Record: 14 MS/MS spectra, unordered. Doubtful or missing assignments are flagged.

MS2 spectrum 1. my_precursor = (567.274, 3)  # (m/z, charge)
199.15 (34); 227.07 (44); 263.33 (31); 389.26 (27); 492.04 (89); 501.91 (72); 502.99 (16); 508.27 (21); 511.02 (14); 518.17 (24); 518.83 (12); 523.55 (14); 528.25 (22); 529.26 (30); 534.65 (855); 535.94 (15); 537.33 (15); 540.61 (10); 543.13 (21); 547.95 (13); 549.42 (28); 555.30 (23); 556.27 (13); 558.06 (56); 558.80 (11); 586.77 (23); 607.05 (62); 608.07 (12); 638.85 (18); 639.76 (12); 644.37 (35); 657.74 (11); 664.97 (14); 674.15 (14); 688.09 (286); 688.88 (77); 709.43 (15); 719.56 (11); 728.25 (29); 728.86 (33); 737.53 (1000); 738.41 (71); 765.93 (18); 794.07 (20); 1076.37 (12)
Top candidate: LIVSDNQSFES(ph)PKR, 0.75; LIVSDNQS(ph)FESPKR, 0.10
Marked peaks for the first candidate: 199.15 (a2), 227.07 (b2), 492.04 (y12³⁺), 528.25 (b5), 534.65 (precursor-H3PO4³⁺), 586.77 (y9²⁺), 644.37 (y10²⁺), 688.09 (y11²⁺), 737.53 (y12²⁺), 794.07 (y13²⁺)

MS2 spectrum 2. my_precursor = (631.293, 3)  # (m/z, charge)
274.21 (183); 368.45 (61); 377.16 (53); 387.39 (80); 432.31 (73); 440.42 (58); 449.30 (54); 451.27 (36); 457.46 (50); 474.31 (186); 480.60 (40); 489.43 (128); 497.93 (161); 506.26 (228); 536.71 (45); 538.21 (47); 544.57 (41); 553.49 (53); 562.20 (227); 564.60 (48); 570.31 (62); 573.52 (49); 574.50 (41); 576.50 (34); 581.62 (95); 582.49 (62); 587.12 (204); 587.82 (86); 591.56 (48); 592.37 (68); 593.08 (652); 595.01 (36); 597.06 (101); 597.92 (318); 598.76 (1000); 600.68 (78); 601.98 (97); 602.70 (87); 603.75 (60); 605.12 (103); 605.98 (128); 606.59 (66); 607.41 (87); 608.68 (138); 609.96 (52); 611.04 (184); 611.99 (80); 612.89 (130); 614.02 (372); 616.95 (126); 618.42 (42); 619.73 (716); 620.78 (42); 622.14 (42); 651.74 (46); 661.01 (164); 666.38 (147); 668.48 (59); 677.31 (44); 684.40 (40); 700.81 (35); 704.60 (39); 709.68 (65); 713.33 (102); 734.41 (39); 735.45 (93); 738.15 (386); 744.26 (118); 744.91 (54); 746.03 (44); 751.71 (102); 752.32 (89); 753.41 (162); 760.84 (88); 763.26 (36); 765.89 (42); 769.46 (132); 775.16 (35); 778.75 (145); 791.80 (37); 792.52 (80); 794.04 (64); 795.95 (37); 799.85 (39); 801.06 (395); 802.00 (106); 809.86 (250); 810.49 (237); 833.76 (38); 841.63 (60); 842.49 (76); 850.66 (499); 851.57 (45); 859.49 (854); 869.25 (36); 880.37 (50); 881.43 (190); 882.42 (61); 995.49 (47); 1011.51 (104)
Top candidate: HLEASQSQNQS(ph)QSIVR, 0.99
Marked peaks: 274.21 (y2), 387.39 (y3), 451.27 (b4), 474.31 (y4), 489.43 (b9-H2O²⁺), 506.26 (y8²⁺), 538.21 (b5), 562.20 (b10²⁺), 570.31 (y9²⁺), 597.06 (b11-H3PO4²⁺), 598.76 (precursor-H3PO4³⁺), 614.02 (y10²⁺), 661.01 (b12-H3PO4²⁺), 666.38 (b6), 704.60 (b13-H3PO4²⁺), 735.45 (b7-H2O), 752.32 (y6-NH3), 753.41 (b7), 760.84 (b14-H3PO4²⁺), 769.46 (y6), 801.06 (b14-H2O²⁺), 809.86 (b14²⁺), 859.49 (b15²⁺), 881.43 (b8), 882.42 (b8 13C), 995.49 (b9), 1011.51 (y8)

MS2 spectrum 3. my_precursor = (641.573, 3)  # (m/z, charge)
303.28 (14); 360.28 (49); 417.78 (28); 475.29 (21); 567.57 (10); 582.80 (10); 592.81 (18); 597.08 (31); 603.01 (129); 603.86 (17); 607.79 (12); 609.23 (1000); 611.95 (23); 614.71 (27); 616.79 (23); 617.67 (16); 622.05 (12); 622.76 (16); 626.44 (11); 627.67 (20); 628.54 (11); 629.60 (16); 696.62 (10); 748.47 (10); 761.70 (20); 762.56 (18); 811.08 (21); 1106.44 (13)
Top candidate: FRESGDS(ph)DDDGEDDRK, 0.60; FRES(ph)GDSDDDGEDDRK, 0.30
Marked peaks for the first candidate: 360.28 (y6²⁺), 417.78 (y7²⁺), 475.29 (y8²⁺), 603.01 (b10²⁺), 609.23 (precursor-H3PO4³⁺), 811.08 (b14²⁺), 1106.44 (b10-H3PO4)

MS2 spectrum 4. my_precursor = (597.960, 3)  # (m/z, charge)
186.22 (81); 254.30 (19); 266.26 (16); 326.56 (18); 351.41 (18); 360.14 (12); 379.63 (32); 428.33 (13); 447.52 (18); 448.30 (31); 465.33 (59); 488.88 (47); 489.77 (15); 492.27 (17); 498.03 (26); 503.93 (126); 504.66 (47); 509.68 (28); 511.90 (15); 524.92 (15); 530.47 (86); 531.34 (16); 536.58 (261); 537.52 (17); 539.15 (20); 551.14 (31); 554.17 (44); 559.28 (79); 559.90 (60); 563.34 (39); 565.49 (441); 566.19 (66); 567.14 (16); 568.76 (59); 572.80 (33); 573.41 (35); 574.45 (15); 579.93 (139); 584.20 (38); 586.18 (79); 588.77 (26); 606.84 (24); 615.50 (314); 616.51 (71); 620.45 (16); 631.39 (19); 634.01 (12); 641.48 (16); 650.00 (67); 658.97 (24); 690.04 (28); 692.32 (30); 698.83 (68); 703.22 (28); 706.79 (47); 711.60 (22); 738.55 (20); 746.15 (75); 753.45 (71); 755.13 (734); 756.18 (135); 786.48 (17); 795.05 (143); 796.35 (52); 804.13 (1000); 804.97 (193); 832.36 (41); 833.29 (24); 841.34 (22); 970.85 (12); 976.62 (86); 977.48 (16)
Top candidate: GKPLS(ph)PRPQGHEHSGK, 0.98
Marked peaks: 186.22 (b2), 465.33 (b5-H3PO4), 488.88 (y9²⁺), 503.93 (y13³⁺ or y14-H3PO4³⁺), 530.47 (b14³⁺ or y14-H2O³⁺), 536.58 (y14³⁺), 563.34 (b5), 565.49 (precursor-H3PO4³⁺), 615.50 (y11²⁺), 650.00 (y12-H3PO4²⁺), 698.83 (y12²⁺), 755.13 (y14-H3PO4²⁺ or y13²⁺), 795.05 (b14²⁺ or y14-H2O²⁺), 804.13 (y14²⁺), 976.62 (y9), 977.48 (y9 13C)

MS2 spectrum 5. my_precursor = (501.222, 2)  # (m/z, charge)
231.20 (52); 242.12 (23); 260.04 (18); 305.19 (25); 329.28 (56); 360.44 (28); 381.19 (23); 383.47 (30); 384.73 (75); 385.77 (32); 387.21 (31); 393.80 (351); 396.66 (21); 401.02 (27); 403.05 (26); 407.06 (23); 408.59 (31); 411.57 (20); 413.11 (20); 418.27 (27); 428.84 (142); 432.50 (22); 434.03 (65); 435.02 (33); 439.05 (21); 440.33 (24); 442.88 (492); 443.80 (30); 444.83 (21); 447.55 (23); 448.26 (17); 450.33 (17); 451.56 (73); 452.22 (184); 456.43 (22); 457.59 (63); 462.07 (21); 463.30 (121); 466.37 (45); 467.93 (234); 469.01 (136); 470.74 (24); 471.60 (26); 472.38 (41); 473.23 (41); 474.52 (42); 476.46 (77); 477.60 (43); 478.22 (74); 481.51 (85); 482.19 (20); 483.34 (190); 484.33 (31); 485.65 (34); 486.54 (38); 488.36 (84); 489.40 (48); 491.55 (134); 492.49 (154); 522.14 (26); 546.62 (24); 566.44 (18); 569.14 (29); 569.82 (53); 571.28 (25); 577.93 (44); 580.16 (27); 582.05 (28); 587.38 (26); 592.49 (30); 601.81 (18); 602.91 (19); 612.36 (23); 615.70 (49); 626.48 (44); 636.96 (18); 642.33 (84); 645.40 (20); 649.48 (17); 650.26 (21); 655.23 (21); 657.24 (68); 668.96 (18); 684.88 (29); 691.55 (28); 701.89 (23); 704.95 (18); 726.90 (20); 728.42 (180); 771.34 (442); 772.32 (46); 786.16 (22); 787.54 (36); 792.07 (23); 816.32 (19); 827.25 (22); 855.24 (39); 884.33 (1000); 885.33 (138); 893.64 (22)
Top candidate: KQS(ph)SMEIV, 0.70; KQSS(ph)MEIV, 0.20
Marked peaks for the first candidate: 231.20 (y2), 393.80 (b7-H3PO4²⁺), 442.88 (b7²⁺), 452.22 (precursor-H3PO4²⁺), 483.34 (a4), 491.55 (y4), 492.49 (precursor-H2O²⁺), 642.33 (b5), 771.34 (b6), 772.32 (b6 13C), 884.33 (b7), 885.33 (b7 13C)

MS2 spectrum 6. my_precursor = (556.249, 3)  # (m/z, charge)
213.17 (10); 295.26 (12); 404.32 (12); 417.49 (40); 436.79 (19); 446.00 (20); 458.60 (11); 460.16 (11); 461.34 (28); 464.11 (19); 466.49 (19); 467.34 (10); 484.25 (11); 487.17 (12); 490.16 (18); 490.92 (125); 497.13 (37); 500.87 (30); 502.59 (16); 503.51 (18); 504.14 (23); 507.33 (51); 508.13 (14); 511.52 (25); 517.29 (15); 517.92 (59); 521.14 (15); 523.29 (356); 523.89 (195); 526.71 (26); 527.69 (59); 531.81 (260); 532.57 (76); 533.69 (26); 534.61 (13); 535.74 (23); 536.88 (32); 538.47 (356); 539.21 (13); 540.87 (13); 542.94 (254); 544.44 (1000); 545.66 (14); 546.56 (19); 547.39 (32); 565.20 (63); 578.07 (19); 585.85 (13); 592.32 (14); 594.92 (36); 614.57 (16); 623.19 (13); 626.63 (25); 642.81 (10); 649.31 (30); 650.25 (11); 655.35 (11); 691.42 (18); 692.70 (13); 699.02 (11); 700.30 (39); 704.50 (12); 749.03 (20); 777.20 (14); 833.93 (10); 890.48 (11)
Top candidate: ATS(ph)PQPDGPSSTGGSLK, 0.90; AT(ph)SPQPDGPSSTGGSLK, 0.05
Marked peaks for the first candidate: 446.00 (y10²⁺), 461.34 (y5), 500.87 (b10-H2O²⁺), 504.14 (b11-H3PO4²⁺), 523.29 (precursor-H3PO4³⁺), 542.94 (y12-H2O²⁺), 544.44 (b11-H2O²⁺), 565.20 (b5), 594.92 (b12-H2O²⁺), 649.31 (y7), 650.25 (y7 13C)

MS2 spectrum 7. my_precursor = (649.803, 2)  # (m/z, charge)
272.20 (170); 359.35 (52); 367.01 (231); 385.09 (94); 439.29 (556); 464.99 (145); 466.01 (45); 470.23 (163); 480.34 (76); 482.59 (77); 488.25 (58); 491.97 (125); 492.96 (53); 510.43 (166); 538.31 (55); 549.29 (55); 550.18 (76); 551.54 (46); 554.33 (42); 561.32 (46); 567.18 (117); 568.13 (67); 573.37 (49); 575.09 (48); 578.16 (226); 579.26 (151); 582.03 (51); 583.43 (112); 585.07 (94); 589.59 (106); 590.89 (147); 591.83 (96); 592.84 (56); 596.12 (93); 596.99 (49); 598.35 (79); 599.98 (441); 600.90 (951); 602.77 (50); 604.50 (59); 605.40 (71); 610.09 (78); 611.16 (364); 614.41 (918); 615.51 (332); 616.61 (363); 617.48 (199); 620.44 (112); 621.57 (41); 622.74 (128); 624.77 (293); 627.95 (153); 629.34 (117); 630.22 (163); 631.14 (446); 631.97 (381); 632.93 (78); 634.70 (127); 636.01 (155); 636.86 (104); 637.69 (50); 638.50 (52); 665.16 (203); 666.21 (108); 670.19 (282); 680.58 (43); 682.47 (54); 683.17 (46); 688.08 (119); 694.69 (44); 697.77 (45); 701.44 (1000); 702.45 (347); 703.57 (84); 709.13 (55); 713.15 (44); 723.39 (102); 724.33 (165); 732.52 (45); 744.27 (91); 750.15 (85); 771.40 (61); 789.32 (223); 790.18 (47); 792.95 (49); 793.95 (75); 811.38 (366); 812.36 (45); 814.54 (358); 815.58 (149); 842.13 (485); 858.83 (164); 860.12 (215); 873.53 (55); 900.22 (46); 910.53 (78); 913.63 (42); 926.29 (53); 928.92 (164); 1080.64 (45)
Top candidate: (ac)-SASTVSITAS(ph)PR, 0.99
Marked peaks: 272.20 (y2), 439.29 (y3), 470.23 (b5-H2O), 488.25 (b5), 510.43 (y4), 600.90 (precursor-H3PO4²⁺), 611.16 (y5), 724.33 (y6), 771.40 (b8-H2O), 789.32 (b8), 790.18 (b8 13C), 811.38 (y7), 910.53 (y8), 913.63 (y9-H3PO4)

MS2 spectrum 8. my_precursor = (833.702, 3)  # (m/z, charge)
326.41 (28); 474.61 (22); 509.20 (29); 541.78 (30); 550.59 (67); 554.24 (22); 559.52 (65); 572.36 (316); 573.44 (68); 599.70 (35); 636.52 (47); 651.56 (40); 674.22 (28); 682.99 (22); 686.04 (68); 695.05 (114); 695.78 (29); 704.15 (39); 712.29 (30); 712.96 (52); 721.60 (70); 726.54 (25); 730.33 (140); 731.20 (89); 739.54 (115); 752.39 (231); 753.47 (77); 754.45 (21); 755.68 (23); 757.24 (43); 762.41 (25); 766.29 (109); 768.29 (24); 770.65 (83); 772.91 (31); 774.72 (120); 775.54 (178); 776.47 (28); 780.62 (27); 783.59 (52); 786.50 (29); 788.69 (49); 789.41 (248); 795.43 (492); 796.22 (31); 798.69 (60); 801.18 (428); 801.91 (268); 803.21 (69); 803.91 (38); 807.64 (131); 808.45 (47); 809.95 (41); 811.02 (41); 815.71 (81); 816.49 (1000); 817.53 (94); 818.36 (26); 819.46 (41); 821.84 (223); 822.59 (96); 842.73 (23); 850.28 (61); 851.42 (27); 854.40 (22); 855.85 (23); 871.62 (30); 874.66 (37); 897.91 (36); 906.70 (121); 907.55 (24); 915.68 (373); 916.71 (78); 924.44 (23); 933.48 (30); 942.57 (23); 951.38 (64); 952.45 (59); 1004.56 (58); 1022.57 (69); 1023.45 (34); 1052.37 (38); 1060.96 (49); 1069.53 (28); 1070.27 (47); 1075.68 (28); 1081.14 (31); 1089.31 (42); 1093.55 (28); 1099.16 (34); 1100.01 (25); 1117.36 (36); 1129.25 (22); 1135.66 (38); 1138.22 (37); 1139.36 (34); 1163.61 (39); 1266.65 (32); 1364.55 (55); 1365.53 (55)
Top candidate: HSHHHHSSSTPSSAATPT(ph)PTAGAR, 0.80; HSHHHHSSSTPSSAAT(ph)PTPTAGAR, 0.20
Marked peaks for the first candidate: 572.36 (y6), 573.44 (y6 13C), 695.05 (b13-H2O²⁺), 730.33 (b14-H2O²⁺), 739.54 (b14²⁺), 752.39 (y8-H3PO4), 766.29 (b15-H2O²⁺ or b15-NH3²⁺), 774.72 (b15²⁺), 801.18 (precursor-H3PO4³⁺), 816.49 (b16-H2O²⁺), 915.68 (b18-H3PO4²⁺), 924.44 (y10-H3PO4), 951.38 (y9), 1022.57 (y10), 1023.45 (y10 13C), 1093.55 (y11), 1266.65 (y14-H3PO4), 1364.55 (y14), 1365.53 (y14 13C)

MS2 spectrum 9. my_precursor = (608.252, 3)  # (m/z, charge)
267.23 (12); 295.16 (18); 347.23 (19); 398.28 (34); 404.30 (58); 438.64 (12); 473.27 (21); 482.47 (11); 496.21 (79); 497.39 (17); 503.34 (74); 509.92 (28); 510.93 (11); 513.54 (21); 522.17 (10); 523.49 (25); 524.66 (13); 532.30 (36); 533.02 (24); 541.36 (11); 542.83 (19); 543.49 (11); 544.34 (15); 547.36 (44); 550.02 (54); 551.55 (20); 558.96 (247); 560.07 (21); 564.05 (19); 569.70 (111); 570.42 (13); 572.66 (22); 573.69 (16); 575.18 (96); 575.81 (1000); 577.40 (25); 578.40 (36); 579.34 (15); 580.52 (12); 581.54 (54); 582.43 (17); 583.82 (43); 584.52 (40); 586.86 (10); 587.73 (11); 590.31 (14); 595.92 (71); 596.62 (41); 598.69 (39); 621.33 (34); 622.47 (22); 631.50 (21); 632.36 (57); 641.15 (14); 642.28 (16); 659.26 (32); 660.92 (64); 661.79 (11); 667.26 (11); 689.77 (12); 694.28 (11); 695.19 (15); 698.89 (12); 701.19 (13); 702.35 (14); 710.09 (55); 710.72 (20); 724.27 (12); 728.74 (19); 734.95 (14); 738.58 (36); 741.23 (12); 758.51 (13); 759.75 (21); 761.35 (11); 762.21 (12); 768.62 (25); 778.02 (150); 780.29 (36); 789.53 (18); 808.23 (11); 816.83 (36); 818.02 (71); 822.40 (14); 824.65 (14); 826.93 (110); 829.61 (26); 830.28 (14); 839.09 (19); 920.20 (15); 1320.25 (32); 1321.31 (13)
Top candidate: AVVDS(ph)DLS(ph)DEEVGTVK, 0.99
Marked peaks: 404.30 (y4), 473.27 (y9-H3PO4²⁺), 503.34 (y5), 547.36 (b10-H3PO4²⁺), 569.70 (y10-H2O²⁺), 575.81 (precursor-H3PO4³⁺), 632.36 (y6), 660.92 (b11²⁺), 780.29 (b7), 826.93 (y14²⁺), 1320.25 (b11), 1321.31 (b11 13C)

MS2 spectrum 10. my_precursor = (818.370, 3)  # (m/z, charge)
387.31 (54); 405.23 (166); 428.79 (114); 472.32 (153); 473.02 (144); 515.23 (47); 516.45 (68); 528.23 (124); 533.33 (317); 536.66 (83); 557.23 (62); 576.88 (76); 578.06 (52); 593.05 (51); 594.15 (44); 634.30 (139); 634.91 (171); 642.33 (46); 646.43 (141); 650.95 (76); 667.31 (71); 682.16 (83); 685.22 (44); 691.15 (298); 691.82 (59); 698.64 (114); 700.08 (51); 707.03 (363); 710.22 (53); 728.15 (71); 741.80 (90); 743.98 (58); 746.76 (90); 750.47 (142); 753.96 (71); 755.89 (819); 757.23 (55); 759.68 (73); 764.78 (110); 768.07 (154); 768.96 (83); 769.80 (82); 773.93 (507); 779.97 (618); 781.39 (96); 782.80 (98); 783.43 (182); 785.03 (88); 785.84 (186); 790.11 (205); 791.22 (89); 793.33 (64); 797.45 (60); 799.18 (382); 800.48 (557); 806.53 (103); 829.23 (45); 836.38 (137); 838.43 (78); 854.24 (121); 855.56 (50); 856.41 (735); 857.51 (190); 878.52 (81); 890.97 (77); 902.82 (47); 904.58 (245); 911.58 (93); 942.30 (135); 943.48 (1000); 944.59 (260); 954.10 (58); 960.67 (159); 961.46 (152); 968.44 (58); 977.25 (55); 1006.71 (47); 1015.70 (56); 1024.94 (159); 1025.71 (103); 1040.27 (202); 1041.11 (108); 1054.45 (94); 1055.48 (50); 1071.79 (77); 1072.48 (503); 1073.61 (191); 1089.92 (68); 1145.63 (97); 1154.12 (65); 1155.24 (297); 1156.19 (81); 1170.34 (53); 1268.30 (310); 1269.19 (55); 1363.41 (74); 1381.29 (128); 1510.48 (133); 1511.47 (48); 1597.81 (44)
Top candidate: ETES(ph)QQAGEDLLESPLLQEEK, 0.75; ET(ph)ESQQAGEDLLESPLLQEEK, 0.25
Marked peaks for the first candidate: 405.23 (y3), 428.79 (y7²⁺), 472.32 (y8²⁺), 515.23 (y4-H2O), 533.33 (y4), 557.23 (b5-H3PO4), 634.91 (b11²⁺), 642.33 (b12-H3PO4²⁺), 646.43 (y5), 685.22 (b6-H3PO4), 691.15 (b12²⁺), 707.03 (b13-H3PO4²⁺ or y12²⁺), 746.76 (b13-H2O²⁺), 750.47 (b14-H3PO4²⁺), 755.89 (b13²⁺), 785.84 (precursor-H3PO4³⁺), 799.18 (b14²⁺), 800.48 (y14²⁺), 836.38 (y15²⁺ or b7-H2O), 838.43 (y7-H2O), 854.24 (b7), 855.56 (b16-H3PO4²⁺), 856.41 (y7), 857.51 (y7 13C), 904.58 (b16²⁺), 942.30 (b9-H3PO4), 943.48 (y8), 944.59 (y8 13C), 1024.94 (b18²⁺), 1040.27 (b9), 1041.11 (b9 13C), 1054.45 (y9-H2O), 1072.48 (y9), 1073.61 (y9 13C), 1155.24 (b10), 1156.19 (b10 13C), 1170.34 (b11-H3PO4), 1268.30 (b11), 1269.19 (b11 13C), 1510.48 (b13), 1511.47 (b13 13C)

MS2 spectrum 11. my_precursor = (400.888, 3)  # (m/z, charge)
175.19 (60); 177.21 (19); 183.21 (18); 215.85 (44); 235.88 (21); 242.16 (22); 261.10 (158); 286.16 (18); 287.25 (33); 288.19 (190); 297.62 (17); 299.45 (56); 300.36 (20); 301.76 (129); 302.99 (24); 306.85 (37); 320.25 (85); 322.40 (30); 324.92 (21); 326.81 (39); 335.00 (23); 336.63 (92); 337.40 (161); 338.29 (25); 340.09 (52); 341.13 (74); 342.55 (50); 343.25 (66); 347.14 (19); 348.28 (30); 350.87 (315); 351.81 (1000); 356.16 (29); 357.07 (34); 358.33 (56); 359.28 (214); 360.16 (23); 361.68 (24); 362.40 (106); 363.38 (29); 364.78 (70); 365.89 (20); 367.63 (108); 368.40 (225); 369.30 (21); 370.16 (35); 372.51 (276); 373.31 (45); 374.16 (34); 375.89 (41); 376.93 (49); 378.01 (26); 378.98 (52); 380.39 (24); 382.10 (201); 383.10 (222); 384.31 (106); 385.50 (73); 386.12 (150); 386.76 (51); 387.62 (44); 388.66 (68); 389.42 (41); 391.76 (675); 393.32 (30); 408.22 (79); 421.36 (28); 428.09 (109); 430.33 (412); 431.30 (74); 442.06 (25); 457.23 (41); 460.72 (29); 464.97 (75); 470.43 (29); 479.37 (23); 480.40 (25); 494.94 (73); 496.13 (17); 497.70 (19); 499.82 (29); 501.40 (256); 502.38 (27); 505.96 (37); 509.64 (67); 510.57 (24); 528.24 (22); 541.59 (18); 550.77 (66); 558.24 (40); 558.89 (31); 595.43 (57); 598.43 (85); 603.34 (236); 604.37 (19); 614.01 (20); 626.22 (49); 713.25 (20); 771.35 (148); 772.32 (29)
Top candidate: KLS(ph)PPPAAALR, 0.99
Marked peaks: 175.19 (y1), 288.19 (y2), 301.76 (b6-H3PO4²⁺), 337.40 (b7-H3PO4²⁺), 350.87 (b6²⁺), 359.28 (y3), 360.16 (y3 13C), 368.40 (precursor-H3PO4³⁺), 386.12 (b7²⁺), 430.33 (y4), 464.97 (b10-H3PO4²⁺), 501.40 (y5), 502.38 (y5 13C), 598.43 (y6), 603.34 (b5), 604.37 (b5 13C), 771.35 (b7), 772.32 (b7 13C)

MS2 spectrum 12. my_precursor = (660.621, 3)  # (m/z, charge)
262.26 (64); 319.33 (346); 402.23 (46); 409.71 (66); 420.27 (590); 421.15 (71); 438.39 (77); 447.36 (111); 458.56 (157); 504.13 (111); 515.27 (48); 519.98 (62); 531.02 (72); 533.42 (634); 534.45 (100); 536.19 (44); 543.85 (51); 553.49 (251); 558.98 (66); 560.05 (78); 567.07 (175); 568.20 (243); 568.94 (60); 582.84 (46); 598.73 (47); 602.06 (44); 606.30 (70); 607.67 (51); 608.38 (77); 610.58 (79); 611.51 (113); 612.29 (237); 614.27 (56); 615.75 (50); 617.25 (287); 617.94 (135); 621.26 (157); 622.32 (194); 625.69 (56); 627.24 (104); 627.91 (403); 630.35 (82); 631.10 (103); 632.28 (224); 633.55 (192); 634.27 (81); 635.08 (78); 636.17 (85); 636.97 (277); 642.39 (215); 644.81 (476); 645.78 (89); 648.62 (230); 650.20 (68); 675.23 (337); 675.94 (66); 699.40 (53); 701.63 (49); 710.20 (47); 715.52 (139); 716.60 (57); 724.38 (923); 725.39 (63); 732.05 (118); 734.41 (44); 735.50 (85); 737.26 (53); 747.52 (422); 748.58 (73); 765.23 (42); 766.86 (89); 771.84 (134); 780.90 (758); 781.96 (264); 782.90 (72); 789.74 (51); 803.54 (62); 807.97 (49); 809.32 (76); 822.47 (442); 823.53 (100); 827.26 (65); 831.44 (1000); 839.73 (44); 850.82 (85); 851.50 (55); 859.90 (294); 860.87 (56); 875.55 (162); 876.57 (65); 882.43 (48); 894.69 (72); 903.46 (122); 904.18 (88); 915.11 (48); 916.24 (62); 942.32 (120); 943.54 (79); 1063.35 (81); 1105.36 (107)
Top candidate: RS(ph)PDYQDYQDVITGSR, 0.99
Marked peaks: 262.26 (y2), 319.33 (y3), 420.27 (y4), 519.98 (y9²⁺), 533.42 (y5), 534.45 (y5 13C), 536.19 (b4), 553.49 (b8²⁺), 617.25 (b9²⁺), 627.91 (precursor-H3PO4³⁺), 675.23 (b10²⁺ or b11-H3PO4²⁺), 699.40 (b5), 715.52 (b11-H2O²⁺), 724.38 (b11²⁺), 732.05 (b12-H3PO4²⁺), 747.52 (y7), 748.58 (y7 13C), 822.47 (b13-H2O²⁺), 831.44 (b13²⁺), 859.90 (b14²⁺), 875.55 (y8), 876.57 (y8 13C), 903.46 (b15²⁺ or y15-H2O²⁺), 942.32 (b7), 1105.36 (b8)

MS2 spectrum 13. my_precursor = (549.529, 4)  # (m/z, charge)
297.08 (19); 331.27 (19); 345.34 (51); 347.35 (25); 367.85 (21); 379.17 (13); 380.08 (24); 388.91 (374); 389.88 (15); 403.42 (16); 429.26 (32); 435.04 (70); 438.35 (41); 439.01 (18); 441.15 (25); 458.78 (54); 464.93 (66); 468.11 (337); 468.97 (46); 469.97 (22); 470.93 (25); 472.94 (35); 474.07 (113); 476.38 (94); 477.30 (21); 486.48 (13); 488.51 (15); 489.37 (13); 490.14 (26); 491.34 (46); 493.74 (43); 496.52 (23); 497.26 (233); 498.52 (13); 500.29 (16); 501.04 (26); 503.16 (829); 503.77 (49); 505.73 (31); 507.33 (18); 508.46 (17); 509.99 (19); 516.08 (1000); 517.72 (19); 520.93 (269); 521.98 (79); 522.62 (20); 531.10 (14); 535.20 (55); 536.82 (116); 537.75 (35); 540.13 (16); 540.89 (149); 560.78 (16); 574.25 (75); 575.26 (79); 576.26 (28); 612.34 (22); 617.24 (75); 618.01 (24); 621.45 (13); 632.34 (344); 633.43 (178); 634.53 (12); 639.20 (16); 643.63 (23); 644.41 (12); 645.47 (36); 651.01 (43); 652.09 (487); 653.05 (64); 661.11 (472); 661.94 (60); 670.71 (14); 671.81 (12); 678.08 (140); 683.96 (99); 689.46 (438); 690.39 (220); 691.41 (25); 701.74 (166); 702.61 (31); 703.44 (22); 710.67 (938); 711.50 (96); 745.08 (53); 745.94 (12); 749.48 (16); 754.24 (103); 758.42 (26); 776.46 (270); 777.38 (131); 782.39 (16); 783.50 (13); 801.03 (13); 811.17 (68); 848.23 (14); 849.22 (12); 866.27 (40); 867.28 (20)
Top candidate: KDGTS(ph)PTVKPAASVSGGVETVK, 0.65; KDGTSPT(ph)VKPAASVSGGVETVK, 0.15; KDGT(ph)SPTVKPAASVSGGVETVK, 0.15
Marked peaks for the first candidate: 347.35 (y3), 388.91 (y8²⁺), 474.07 (b14³⁺), 476.38 (y4), 477.30 (y4 13C), 497.26 (b10-H3PO4²⁺ or b15-H2O³⁺), 503.16 (b15³⁺), 632.34 (y6), 633.43 (y6 13C), 661.11 (b13²⁺), 683.96 (b21³⁺ or y21-H2O³⁺), 689.46 (y7), 690.39 (y7 13C), 710.67 (b14²⁺), 754.24 (b15²⁺), 776.46 (y8), 777.38 (y8 13C), 866.27 (b8), 867.28 (b8 13C)

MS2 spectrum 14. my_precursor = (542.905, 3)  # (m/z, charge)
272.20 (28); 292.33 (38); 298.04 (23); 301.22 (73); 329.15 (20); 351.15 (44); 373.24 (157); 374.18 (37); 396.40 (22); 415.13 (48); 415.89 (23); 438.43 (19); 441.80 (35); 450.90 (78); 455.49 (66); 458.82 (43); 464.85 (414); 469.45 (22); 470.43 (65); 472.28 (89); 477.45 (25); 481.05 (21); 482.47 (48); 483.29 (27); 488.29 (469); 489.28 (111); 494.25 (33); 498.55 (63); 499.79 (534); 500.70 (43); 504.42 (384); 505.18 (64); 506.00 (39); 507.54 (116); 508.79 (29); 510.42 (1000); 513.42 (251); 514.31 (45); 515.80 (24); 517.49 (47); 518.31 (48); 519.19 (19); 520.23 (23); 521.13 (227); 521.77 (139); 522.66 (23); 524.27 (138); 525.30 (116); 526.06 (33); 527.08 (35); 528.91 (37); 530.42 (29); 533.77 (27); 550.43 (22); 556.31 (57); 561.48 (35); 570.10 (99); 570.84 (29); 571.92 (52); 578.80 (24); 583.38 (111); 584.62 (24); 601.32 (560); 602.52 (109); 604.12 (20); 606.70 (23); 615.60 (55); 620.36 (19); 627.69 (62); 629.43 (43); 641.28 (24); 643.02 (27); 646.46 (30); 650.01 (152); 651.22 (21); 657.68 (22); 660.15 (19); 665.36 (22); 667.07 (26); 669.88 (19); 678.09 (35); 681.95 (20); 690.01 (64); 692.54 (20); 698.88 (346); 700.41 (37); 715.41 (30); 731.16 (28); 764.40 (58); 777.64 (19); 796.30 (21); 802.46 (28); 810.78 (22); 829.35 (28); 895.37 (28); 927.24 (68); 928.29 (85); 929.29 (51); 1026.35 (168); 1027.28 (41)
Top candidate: VMS(ph)SKS(ph)FVLDTPR, 0.60; VMSS(ph)KS(ph)FVLDTPR, 0.40
Marked peaks for the first candidate: 272.20 (y2), 373.24 (y3), 374.18 (y3 13C), 488.29 (y4), 489.28 (y4 13C), 507.54 (y8²⁺), 510.42 (precursor-H3PO4³⁺), 521.13 (b9-H3PO4²⁺), 570.10 (b9²⁺), 578.80 (b10-H3PO4²⁺), 583.38 (y5-H2O), 601.32 (y5), 629.43 (b11-H3PO4²⁺), 650.01 (y11-H3PO4²⁺), 698.88 (y11²⁺), 700.41 (y6), 927.24 (b7), 928.29 (b8-H3PO4), 929.29 (b8-H3PO4 13C), 1026.35 (b8), 1027.28 (b8 13C)

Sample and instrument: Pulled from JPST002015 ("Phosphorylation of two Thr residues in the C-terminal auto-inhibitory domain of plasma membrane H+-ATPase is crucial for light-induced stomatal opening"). The sample was obtained from Arabidopsis thaliana. The peptides result from digestion with trypsin. The mass spectrometer used for acquisition was LTQ Orbitrap. The fragment scans are low resolution (about ±0.5 m/z).